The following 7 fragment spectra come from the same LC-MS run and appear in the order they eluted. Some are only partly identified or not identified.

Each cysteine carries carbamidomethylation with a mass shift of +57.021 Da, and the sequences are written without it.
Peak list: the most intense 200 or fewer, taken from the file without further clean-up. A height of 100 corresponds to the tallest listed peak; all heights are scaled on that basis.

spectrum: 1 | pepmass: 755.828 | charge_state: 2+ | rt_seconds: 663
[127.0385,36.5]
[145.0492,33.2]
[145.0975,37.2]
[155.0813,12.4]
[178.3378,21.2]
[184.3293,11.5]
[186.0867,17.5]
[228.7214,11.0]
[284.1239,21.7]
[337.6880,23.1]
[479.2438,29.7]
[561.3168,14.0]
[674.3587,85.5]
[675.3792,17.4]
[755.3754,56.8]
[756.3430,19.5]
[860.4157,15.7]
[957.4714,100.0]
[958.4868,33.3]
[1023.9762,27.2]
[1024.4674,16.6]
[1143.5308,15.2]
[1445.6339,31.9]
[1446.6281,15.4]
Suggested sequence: GSADGCTDWSVDIK
Estimated probability: 0.60
Other contenders: other (confidence 0.40)
Peaks accounted for:
561.3168	y5

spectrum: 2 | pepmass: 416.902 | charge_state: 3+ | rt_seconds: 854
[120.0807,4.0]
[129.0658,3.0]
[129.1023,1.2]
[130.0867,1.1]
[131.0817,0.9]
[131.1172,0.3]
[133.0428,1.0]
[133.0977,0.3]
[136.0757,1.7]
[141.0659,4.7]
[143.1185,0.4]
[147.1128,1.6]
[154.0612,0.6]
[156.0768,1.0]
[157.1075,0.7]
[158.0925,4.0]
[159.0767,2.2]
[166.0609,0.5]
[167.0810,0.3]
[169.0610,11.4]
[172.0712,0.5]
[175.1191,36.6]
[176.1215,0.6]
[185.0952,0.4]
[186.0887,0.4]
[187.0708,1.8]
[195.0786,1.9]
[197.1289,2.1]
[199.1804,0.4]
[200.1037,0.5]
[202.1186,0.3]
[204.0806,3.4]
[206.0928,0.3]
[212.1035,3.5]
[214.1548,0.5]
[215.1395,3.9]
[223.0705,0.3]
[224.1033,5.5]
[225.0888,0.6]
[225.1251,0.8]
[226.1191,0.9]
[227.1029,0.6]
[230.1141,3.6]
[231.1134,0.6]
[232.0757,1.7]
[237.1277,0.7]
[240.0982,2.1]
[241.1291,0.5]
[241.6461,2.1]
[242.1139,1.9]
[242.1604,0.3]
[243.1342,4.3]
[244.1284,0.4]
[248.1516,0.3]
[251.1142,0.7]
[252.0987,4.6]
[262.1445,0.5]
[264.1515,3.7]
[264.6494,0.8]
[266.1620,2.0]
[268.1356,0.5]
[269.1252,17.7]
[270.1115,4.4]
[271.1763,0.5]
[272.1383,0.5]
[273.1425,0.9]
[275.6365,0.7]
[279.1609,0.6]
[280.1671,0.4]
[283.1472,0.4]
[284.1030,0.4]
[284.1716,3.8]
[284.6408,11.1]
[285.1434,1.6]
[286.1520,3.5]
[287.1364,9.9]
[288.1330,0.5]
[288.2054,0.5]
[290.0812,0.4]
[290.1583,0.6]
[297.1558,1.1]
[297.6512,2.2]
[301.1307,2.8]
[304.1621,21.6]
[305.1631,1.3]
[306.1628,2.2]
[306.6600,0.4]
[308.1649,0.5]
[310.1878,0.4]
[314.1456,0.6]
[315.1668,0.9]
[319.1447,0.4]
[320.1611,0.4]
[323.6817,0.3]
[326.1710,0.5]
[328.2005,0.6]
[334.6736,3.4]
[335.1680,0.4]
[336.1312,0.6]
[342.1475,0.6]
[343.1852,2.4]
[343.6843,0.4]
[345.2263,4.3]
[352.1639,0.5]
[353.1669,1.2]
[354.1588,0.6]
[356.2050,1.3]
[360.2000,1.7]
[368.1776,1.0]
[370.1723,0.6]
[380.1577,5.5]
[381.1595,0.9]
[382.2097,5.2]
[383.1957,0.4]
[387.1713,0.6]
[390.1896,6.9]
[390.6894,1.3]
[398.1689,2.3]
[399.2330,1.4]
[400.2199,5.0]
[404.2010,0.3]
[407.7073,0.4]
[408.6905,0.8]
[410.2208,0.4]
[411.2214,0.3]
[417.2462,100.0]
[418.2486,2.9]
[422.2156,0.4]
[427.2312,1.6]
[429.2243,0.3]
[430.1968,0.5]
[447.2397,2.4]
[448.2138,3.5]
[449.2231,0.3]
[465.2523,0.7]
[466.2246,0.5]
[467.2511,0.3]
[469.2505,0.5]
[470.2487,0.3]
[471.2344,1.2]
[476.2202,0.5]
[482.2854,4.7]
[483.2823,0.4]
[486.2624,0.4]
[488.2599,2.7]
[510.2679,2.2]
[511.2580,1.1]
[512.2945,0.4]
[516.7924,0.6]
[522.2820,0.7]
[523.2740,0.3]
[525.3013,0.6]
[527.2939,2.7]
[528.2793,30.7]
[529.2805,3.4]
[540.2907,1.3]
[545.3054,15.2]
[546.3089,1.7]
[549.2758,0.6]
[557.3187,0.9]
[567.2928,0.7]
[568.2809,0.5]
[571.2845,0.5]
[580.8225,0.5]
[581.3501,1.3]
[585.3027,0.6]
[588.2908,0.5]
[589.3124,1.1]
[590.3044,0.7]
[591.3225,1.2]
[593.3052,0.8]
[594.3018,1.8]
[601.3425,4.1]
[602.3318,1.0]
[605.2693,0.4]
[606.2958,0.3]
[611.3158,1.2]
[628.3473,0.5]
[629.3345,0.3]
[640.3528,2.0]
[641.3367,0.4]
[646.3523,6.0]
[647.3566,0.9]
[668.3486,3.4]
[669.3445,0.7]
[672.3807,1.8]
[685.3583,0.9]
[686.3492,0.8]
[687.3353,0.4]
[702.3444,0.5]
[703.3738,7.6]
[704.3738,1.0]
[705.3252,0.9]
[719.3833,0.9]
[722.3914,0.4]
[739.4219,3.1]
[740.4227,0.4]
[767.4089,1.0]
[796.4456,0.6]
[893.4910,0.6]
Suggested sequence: AQRPSQVHGLR
Estimated probability: 0.99
Modified residues: none
Molecular formula: C52H89N21O15
Calculated monoisotopic mass: 1247.6847 Da
Peaks accounted for:
175.1191	y1
288.2054	y2
345.2263	y3
482.2854	y4
241.6461	y4^2
581.3501	y5
796.4456	y7
893.4910	y8
525.3013	y9^2
200.1037	b2
356.2050	b3
540.2907	b5
668.3486	b6
334.6736	b6^2
767.4089	b7
157.1075	y1-H2O
158.0925	y1-NH3
271.1763	y2-NH3
328.2005	y3-NH3
465.2523	y4-NH3
516.7924	y9-NH3^2
580.8225	y10-NH3^2
522.2820	b5-H2O
512.2945	a5
640.3528	a6
739.4219	a7
176.1215	y1+i
740.4227	a7+i

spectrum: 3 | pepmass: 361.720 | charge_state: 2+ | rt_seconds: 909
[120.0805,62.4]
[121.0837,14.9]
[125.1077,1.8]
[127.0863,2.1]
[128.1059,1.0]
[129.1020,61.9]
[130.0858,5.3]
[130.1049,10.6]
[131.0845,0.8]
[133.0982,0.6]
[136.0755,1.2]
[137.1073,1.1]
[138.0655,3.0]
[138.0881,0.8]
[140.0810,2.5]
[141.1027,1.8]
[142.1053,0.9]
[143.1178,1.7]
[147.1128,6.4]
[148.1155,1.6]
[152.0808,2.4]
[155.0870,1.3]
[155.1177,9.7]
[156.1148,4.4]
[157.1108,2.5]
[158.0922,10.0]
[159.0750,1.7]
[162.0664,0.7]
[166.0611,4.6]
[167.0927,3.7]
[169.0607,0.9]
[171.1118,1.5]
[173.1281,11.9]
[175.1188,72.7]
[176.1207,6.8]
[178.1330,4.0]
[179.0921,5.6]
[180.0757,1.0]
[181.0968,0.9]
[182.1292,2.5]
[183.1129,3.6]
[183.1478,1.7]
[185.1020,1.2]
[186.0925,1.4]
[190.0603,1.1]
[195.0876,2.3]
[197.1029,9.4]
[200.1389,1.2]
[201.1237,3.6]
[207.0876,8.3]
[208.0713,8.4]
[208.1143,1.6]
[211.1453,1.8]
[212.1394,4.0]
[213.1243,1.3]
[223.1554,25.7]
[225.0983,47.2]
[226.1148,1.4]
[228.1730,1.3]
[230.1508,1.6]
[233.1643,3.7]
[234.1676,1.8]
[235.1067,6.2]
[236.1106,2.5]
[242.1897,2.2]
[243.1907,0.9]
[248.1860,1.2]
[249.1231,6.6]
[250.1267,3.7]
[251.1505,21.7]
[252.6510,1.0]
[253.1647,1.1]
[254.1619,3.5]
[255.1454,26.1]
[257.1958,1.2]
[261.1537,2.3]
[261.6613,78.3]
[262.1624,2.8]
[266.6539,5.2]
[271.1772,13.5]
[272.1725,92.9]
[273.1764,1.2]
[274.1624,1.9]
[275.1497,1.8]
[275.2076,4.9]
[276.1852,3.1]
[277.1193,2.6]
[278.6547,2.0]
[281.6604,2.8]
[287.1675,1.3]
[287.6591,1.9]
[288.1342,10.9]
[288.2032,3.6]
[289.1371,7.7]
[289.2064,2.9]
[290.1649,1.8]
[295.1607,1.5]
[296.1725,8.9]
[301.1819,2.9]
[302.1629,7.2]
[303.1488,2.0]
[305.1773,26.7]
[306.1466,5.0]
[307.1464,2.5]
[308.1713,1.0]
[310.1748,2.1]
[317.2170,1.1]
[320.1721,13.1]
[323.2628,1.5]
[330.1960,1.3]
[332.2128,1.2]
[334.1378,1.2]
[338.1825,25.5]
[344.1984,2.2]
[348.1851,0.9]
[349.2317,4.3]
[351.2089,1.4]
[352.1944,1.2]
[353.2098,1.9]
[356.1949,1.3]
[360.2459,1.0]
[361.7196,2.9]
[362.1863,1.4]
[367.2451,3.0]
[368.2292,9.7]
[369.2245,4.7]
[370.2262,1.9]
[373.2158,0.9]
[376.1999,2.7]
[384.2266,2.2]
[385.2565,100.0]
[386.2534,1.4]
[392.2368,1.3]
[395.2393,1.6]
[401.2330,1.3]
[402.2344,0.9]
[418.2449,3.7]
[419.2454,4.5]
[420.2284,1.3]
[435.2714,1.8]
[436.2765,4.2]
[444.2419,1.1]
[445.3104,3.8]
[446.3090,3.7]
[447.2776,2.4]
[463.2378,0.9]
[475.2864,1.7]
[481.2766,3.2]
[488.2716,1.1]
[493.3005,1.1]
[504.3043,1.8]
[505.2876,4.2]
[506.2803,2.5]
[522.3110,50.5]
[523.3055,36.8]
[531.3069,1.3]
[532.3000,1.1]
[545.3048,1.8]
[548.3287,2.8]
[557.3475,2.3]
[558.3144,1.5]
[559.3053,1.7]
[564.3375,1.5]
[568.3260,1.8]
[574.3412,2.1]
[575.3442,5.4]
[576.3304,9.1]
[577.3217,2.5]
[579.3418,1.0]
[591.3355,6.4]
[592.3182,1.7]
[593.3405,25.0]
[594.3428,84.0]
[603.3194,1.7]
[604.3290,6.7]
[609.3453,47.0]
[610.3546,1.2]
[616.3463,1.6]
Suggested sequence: KGVHPGK
Estimated probability: 0.55
Other contenders: other (confidence 0.45)
Peaks accounted for:
147.1128	y1
301.1819	y3
594.3428	y6
576.3304	b6
129.1020	y1-H2O
130.0858	y1-NH3
251.1505	b5-H2O^2
558.3144	b6-H2O
559.3053	b6-NH3
257.1958	a3
548.3287	a6
353.2098	prec-NH3^2
361.7196	prec^2
130.1049	y1-H2O+i
148.1155	y1+i

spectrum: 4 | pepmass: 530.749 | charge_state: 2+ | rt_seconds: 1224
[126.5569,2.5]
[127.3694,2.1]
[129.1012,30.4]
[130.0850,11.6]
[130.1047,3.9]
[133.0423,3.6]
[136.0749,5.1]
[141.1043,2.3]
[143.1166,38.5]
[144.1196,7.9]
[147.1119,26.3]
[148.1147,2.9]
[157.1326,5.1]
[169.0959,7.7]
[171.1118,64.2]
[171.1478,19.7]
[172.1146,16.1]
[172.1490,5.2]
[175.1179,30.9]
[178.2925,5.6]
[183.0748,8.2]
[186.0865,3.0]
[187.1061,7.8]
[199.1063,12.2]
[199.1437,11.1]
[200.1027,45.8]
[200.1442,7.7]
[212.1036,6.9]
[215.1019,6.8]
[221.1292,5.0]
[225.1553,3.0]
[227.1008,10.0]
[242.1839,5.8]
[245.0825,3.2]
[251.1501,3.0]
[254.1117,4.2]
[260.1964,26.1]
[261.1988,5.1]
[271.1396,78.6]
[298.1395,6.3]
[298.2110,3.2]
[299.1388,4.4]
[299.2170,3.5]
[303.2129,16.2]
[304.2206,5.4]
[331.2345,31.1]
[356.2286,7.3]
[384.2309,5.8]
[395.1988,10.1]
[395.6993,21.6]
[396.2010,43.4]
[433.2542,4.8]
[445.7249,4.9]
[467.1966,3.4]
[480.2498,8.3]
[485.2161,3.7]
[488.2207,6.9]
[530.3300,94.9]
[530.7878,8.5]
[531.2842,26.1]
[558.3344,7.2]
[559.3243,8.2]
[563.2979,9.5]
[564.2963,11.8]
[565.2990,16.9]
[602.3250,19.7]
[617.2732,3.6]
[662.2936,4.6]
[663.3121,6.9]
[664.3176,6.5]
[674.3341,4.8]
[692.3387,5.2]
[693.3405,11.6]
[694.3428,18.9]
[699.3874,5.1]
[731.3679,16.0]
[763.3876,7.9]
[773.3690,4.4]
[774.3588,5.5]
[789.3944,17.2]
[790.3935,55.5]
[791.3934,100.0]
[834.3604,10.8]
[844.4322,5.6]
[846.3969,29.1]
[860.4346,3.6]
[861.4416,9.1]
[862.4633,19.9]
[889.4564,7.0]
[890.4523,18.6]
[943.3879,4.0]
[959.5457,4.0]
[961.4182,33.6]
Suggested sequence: VDDEANLER
Estimated probability: 0.90
Modified residues: none
Molecular formula: C42H69N13O19
Calculated monoisotopic mass: 1059.4833 Da
Peaks accounted for:
175.1179	y1
602.3250	y5
731.3679	y6
846.3969	y7
961.4182	y8
215.1019	b2
187.1061	a2

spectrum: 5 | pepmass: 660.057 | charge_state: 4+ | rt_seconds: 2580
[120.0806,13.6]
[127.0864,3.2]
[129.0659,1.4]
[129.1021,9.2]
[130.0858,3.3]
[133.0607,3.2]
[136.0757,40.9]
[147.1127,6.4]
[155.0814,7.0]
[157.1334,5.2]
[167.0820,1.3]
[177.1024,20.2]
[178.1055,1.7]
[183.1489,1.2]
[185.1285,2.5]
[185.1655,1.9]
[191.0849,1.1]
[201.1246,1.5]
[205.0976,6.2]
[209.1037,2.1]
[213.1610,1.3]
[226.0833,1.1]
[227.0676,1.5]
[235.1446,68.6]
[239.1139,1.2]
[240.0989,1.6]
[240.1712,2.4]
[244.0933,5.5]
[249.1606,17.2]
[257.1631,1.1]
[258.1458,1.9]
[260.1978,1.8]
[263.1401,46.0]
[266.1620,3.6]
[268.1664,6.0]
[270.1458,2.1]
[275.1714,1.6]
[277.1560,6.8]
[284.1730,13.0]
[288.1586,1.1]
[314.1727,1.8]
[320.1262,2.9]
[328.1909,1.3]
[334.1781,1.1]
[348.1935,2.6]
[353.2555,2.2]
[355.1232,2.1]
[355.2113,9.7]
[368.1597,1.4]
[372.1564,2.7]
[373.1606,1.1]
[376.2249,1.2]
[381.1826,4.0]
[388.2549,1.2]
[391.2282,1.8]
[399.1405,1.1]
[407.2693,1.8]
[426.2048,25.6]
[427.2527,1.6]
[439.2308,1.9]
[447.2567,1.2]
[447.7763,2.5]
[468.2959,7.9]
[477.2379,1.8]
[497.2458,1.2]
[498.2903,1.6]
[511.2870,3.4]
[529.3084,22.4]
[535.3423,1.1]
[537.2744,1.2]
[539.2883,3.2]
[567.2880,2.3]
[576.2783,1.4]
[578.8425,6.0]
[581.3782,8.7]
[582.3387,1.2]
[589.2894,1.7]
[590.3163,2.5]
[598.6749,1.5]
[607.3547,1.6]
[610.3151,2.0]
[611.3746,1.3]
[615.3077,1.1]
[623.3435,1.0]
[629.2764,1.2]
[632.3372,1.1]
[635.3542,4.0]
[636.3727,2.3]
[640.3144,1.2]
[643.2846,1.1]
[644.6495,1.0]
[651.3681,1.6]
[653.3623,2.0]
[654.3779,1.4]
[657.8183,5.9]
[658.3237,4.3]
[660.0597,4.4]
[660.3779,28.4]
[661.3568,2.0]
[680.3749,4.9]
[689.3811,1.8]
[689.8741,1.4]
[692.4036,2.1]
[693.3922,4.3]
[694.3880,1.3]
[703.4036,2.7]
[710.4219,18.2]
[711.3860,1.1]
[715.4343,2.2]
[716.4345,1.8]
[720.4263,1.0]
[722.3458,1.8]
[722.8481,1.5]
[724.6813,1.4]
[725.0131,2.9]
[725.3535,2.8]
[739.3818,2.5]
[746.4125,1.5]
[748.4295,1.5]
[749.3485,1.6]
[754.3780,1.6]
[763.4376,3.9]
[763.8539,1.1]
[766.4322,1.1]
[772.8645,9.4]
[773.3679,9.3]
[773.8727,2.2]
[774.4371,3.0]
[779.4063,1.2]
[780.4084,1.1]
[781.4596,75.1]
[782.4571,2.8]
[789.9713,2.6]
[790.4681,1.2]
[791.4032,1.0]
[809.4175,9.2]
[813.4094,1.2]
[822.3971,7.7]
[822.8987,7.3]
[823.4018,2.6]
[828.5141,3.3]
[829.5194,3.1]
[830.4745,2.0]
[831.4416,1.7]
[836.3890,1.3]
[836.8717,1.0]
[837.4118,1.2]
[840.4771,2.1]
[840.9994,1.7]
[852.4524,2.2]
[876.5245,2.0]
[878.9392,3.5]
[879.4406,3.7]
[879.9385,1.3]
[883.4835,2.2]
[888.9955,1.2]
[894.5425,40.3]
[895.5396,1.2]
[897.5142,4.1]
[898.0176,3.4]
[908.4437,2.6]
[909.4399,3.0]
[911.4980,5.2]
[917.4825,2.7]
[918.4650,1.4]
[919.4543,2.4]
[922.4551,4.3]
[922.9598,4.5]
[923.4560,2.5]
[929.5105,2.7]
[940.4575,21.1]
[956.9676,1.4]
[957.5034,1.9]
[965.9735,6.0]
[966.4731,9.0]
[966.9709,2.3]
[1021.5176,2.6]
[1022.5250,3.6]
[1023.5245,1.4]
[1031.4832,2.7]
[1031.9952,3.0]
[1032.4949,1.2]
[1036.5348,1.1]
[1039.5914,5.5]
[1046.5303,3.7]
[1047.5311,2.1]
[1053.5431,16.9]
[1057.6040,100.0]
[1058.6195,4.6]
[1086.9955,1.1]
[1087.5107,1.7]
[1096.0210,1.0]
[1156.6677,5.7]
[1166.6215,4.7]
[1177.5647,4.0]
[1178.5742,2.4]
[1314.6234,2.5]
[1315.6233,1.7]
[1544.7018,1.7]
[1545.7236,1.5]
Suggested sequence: GFDQQMSSLVTEHMESHGTQFLK
Estimated probability: 0.90
Modified residues: none
Molecular formula: C113H173N31O38S2
Calculated monoisotopic mass: 2636.1999 Da
Peaks accounted for:
147.1127	y1
260.1978	y2
407.2693	y3
268.1664	y4^2
636.3727	y5
693.3922	y6
917.4825	y8
1046.5303	y9
1177.5647	y10
589.2894	y10^2
1314.6234	y11
657.8183	y11^2
722.3458	y12^2
772.8645	y13^2
822.3971	y14^2
878.9392	y15^2
922.4551	y16^2
615.3077	y16^3
965.9735	y17^2
1031.4832	y18^2
205.0976	b2
320.1262	b3
129.1021	y1-H2O
130.0858	y1-NH3
763.8539	y13-H2O^2
956.9676	y17-H2O^2
177.1024	a2
660.0597	prec^4
120.0806	F immonium
178.1055	a2+i
658.3237	y11^2+i
722.8481	y12^2+i
773.3679	y13^2+i
773.8727	y13^2+2i
822.8987	y14^2+i
823.4018	y14^2+2i
879.4406	y15^2+i
879.9385	y15^2+2i
922.9598	y16^2+i
923.4560	y16^2+2i
966.4731	y17^2+i
966.9709	y17^2+2i
1047.5311	y9+i
1178.5742	y10+i
1315.6233	y11+i
Likely interfering peptide: GPILMELQTYR, charge 2, m/z 660.85; its peaks: b2 155.0814, y3 439.2308, y4 567.2880, y5 680.3749, y6 809.4175, y7 940.4575, y8 1053.5431, y9 1166.6215

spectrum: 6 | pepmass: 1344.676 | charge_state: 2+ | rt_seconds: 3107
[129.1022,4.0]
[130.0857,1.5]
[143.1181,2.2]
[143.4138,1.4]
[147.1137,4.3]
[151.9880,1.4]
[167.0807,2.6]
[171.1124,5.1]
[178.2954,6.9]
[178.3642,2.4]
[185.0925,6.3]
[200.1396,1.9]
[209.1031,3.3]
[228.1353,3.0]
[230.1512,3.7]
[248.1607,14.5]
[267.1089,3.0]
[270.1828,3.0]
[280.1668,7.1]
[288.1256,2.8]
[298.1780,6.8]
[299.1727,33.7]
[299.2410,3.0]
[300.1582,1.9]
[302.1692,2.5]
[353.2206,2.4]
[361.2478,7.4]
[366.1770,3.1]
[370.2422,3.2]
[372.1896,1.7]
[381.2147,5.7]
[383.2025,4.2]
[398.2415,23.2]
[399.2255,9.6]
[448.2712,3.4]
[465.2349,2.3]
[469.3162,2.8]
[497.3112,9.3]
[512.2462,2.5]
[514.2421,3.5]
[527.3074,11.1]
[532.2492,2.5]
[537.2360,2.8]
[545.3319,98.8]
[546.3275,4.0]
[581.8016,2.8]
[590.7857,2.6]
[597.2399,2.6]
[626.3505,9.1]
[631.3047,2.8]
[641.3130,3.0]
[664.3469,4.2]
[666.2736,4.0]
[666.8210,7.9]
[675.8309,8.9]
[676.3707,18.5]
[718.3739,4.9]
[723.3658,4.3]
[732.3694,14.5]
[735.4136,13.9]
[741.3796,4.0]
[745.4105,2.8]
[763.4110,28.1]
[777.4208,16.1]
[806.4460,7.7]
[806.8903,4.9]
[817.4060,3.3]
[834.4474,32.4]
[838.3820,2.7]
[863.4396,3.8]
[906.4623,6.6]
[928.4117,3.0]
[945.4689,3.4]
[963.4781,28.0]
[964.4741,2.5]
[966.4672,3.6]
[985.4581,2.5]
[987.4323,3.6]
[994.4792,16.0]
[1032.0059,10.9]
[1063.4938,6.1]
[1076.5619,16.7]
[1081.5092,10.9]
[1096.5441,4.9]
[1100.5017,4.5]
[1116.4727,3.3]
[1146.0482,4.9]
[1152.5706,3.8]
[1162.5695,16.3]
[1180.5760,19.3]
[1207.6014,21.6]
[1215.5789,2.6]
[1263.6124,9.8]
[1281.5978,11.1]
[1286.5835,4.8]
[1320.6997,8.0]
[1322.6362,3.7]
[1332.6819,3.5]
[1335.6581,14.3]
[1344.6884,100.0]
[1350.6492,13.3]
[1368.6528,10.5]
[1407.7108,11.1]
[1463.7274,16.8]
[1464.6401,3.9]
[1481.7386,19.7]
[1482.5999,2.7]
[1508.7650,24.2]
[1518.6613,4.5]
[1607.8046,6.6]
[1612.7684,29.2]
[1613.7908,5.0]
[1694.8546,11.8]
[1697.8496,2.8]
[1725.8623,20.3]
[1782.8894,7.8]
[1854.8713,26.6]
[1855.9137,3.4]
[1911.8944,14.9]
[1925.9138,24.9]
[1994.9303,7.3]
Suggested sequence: GLQVVEHACSVTSLMLGETMPSITK
Estimated probability: 0.99
Modified residues: only the fixed ones
Molecular formula: C114H194N30O38S3
Calculated monoisotopic mass: 2687.3332 Da
Peaks accounted for:
147.1137	y1
248.1607	y2
361.2478	y3
448.2712	y4
545.3319	y5
676.3707	y6
777.4208	y7
906.4623	y8
963.4781	y9
1076.5619	y10
1207.6014	y11
1320.6997	y12
1407.7108	y13
1508.7650	y14
1694.8546	y16
1854.8713	y17
1925.9138	y18
1032.0059	y19^2
1096.5441	y20^2
1146.0482	y21^2
171.1124	b2
299.1727	b3
398.2415	b4
497.3112	b5
626.3505	b6
763.4110	b7
834.4474	b8
994.4792	b9
1081.5092	b10
1180.5760	b11
641.3130	b12^2
1368.6528	b13
1481.7386	b14
741.3796	b14^2
1612.7684	b15
806.8903	b15^2
1725.8623	b16
863.4396	b16^2
1782.8894	b17
1911.8944	b18
129.1022	y1-H2O
130.0857	y1-NH3
230.1512	y2-H2O
945.4689	y9-H2O
381.2147	b4-NH3
745.4105	b7-H2O
817.4060	b8-NH3
1063.4938	b10-H2O
1162.5695	b11-H2O
1263.6124	b12-H2O
1350.6492	b13-H2O
675.8309	b13-H2O^2
1463.7274	b14-H2O
732.3694	b14-H2O^2
1994.9303	b19-H2O
143.1181	a2
370.2422	a4
469.3162	a5
735.4136	a7
806.4460	a8
1335.6581	prec-H2O^2
167.0807	internal PS-H2O
185.0925	internal PS
200.1396	internal QV-CO
209.1031	internal HA
228.1353	internal QV
267.1089	internal EH
280.1668	internal PSI-H2O
298.1780	internal PSI
302.1692	internal TSL
366.1770	internal VEH
399.2255	internal PSIT
964.4741	y9+i

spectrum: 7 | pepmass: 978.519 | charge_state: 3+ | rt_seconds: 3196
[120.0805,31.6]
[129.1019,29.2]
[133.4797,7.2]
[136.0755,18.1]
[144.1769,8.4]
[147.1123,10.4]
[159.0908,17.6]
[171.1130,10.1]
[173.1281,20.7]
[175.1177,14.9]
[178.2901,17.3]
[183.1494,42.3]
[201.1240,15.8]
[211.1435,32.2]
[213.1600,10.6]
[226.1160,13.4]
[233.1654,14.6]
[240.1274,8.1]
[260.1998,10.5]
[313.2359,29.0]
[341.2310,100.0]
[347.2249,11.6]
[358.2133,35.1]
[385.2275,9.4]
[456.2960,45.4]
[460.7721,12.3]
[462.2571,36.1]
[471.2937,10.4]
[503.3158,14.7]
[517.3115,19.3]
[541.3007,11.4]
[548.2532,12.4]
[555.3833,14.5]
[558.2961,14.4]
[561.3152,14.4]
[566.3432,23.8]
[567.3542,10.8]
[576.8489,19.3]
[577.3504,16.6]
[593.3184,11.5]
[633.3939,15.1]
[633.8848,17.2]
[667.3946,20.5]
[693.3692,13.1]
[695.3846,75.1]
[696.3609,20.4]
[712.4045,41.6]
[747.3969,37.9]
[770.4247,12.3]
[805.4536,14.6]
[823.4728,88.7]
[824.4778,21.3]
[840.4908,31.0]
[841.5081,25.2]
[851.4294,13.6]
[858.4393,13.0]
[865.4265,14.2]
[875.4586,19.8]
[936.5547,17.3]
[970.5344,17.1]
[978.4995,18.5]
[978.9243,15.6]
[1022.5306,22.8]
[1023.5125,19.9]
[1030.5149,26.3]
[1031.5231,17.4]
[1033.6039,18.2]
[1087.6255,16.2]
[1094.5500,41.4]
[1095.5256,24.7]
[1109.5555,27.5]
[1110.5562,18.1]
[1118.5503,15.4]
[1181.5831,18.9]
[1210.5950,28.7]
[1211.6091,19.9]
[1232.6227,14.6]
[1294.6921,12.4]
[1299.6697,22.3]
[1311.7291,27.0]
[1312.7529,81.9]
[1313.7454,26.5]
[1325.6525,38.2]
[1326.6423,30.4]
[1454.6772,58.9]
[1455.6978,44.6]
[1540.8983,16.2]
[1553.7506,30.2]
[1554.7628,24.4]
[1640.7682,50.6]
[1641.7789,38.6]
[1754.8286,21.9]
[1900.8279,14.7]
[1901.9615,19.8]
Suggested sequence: RAIPQEKPIFLSVEDTSFQWVDSLK
Estimated probability: 0.99
Modified residues: none
Molecular formula: C135H209N33O40
Calculated monoisotopic mass: 2932.5335 Da
Peaks accounted for:
147.1123	y1
260.1998	y2
347.2249	y3
462.2571	y4
561.3152	y5
747.3969	y6
875.4586	y7
1022.5306	y8
1109.5555	y9
1210.5950	y10
1325.6525	y11
1454.6772	y12
1553.7506	y13
1640.7682	y14
341.2310	b3
566.3432	b5
695.3846	b6
823.4728	b7
460.7721	b8^2
1033.6039	b9
517.3115	b9^2
129.1019	y1-H2O
858.4393	y7-NH3
805.4536	b7-H2O
313.2359	a3
173.1281	internal LS-CO
183.1494	internal IP-CO
201.1240	internal LS
211.1435	internal IP
226.1160	internal PQ
358.2133	internal PIF
471.2937	internal PIFL
120.0805	F immonium
159.0908	W immonium
824.4778	b7+i
1110.5562	y9+i
1554.7628	y13+i
1641.7789	y14+i

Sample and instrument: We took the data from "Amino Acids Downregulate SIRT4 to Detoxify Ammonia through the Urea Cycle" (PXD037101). Sample organism: Mus musculus. Sample conditions: material: liver; extract: carbamyl-lysine peptide immunoenrichment. Digestion was done with trypsin. Instrument = Orbitrap Fusion Lumos; fragmentation = HCD.